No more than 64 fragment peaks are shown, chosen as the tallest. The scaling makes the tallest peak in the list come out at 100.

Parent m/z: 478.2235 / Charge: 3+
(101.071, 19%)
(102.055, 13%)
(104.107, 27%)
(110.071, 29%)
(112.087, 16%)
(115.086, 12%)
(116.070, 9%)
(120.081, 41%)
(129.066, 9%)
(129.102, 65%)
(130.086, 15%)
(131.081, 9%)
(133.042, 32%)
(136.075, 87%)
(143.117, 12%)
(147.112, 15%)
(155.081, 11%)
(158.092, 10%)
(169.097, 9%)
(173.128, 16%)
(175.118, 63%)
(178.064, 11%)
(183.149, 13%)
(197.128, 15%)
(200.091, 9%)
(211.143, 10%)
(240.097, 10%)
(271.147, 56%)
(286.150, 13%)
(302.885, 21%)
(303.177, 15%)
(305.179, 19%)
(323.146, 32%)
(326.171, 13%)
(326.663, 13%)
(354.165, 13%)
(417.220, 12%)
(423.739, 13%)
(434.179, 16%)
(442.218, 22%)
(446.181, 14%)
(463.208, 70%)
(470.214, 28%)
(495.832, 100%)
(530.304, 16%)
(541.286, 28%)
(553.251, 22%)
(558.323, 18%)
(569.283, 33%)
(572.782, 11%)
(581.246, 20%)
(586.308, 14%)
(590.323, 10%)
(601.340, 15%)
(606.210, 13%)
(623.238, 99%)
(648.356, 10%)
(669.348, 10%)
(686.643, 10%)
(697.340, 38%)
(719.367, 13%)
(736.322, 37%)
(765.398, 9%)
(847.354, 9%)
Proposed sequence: GAH(+57.02)FVQLC(+57.02)C(+57.02)QR
Reliability: 90%
Theoretical neutral mass: 1431.6500 Da; Precursor mass error: -0.9 ppm; Bonds covered: 9 of 10; Protein: Methylcrotonoyl-CoA carboxylase beta chain, mitochondrial (Mccc2, Q3ULD5); Organism: Mus musculus; Precursor neutral mass: 1431.649 Da
Assignments:
(101.071, 19%) [a2]
(102.055, 13%) [unknown]
(104.107, 27%) [unknown]
(110.071, 29%) [H immonium]
(112.087, 16%) [R-17 immonium]
(115.086, 12%) [unknown]
(116.070, 9%) [unknown]
(120.081, 41%) [F immonium]
(129.066, 9%) [b2]
(129.102, 65%) [unknown]
(130.086, 15%) [unknown]
(131.081, 9%) [unknown]
(133.042, 32%) [C(cam) immonium]
(136.075, 87%) [unknown]
(143.117, 12%) [unknown]
(147.112, 15%) [unknown]
(155.081, 11%) [unknown]
(158.092, 10%) [y1-17]
(169.097, 9%) [unknown]
(173.128, 16%) [unknown]
(175.118, 63%) [y1]
(178.064, 11%) [unknown]
(183.149, 13%) [unknown]
(197.128, 15%) [unknown]
(200.091, 9%) [unknown]
(211.143, 10%) [unknown]
(240.097, 10%) [unknown]
(271.147, 56%) [unknown]
(286.150, 13%) [y2-17]
(302.885, 21%) [unknown]
(303.177, 15%) [y2]
(305.179, 19%) [unknown]
(323.146, 32%) [b3]
(326.171, 13%) [unknown]
(326.663, 13%) [unknown]
(354.165, 13%) [unknown]
(417.220, 12%) [unknown]
(423.739, 13%) [unknown]
(434.179, 16%) [unknown]
(442.218, 22%) [a4]
(446.181, 14%) [y3-17]
(463.208, 70%) [y3]
(470.214, 28%) [b4]
(495.832, 100%) [unknown]
(530.304, 16%) [unknown]
(541.286, 28%) [a5]
(553.251, 22%) [unknown]
(558.323, 18%) [unknown]
(569.283, 33%) [b5]
(572.782, 11%) [unknown]
(581.246, 20%) [unknown]
(586.308, 14%) [unknown]
(590.323, 10%) [unknown]
(601.340, 15%) [unknown]
(606.210, 13%) [y4-17]
(623.238, 99%) [y4]
(648.356, 10%) [unknown]
(669.348, 10%) [a6]
(686.643, 10%) [unknown]
(697.340, 38%) [b6]
(719.367, 13%) [unknown]
(736.322, 37%) [y5]
(765.398, 9%) [unknown]
(847.354, 9%) [y6-17]

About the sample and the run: The material is from Mus musculus. Sample details: treatment: anti-MCCA antibody pull-down. The digesting enzyme was trypsin. Spectra were recorded on Q Exactive using HCD fragmentation.